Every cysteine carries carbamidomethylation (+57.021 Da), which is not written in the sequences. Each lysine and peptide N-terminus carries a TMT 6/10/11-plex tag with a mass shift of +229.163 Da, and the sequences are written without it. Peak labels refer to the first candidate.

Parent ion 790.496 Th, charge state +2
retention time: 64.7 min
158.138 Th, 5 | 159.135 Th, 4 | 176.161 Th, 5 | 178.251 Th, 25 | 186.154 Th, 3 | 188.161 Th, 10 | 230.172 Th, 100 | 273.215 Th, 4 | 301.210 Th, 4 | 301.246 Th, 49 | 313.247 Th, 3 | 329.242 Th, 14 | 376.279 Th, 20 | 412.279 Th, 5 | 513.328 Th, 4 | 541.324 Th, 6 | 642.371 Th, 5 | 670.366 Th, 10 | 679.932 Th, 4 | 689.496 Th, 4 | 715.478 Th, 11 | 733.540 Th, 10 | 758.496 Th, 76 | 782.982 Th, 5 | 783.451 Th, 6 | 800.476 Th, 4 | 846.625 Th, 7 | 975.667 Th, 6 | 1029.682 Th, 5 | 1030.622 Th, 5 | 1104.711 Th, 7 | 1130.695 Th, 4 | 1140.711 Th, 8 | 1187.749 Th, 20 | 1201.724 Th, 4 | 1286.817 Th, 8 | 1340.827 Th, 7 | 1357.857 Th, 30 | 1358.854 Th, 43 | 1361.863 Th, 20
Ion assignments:
  230.17 tag ion
  301.25 a1
  329.24 b1
  376.28 y1
  412.28 b2-CH4SO
  541.32 b3-CH4SO
  670.37 b4-CH4SO
  733.54 y2
  758.50 prec-CH4SO²⁺
  783.45 b5-CH4SO
  846.63 y3
  975.67 y4
  1104.71 y5
  1140.71 b6-CH4SO
  1187.75 y6-CH4SO
Candidate peptides:
1) VM[Oxidation]EELKK, probability 99%
Modifications: oxidation on M2
Calculated monoisotopic mass: 1578.9624 Da
Matched intensity: 60%
Protein's organism: Desulfitobacterium hafniense
Neutral mass: 1578.977 Da
Order taken from the database: none

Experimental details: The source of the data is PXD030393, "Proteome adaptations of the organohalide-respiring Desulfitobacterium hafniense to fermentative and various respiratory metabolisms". Taxon: Desulfitobacterium hafniense DCB-2. Sample conditions: strain: DCB-2; material: cells; extract: OFF-Gel peptide fraction; fraction: 07. The proteins had been digested by trypsin. The mass spectrometer used was Orbitrap Fusion Lumos, with HCD as the fragmentation method.